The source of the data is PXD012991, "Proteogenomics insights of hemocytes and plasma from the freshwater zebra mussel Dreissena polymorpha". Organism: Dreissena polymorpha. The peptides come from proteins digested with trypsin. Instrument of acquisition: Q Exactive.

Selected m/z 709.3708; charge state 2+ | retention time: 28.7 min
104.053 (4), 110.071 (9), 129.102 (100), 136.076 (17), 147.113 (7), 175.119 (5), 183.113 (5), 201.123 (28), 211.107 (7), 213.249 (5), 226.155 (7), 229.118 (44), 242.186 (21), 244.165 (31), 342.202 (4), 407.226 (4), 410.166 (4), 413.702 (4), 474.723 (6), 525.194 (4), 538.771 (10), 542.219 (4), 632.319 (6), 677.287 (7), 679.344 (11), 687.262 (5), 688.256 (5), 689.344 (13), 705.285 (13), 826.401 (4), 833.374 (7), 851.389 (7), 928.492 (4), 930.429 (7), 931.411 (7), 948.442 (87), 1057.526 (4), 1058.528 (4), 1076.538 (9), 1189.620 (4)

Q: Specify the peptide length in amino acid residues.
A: Peptide length = 13 residues.

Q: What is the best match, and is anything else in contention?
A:
  EVIKPGDGTNYPK [99%]

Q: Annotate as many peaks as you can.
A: 129.102 -> y1-H2O+, 136.076 -> Imm-Y, 147.113 -> y1+, 201.123 -> a2+, 211.107 -> b2-H2O+, 226.155 -> y2-H2O+, 229.118 -> b2+, 242.186 -> IK internal, 244.165 -> y2+, 342.202 -> b3+, 407.226 -> y3+, 474.723 -> y9++, 538.771 -> y10++, 542.219 -> PGDGTN internal, 679.344 -> y6+, 833.374 -> y8-H2O+, 851.389 -> y8+, 930.429 -> y9-H2O+, 931.411 -> y9-NH3+, 948.442 -> y9+, 1058.528 -> y10-H2O+, 1076.538 -> y10+, 1189.620 -> y11+

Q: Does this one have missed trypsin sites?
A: There are none.

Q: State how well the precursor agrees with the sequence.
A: From the calculated m/z, 709.3697, an error of +1.5 ppm follows.

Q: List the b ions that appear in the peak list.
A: b2 and b3.

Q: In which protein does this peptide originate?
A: peptidylprolyl isomerase (DPMN_176995, A0A9D4EAW6), residues 6 to 18.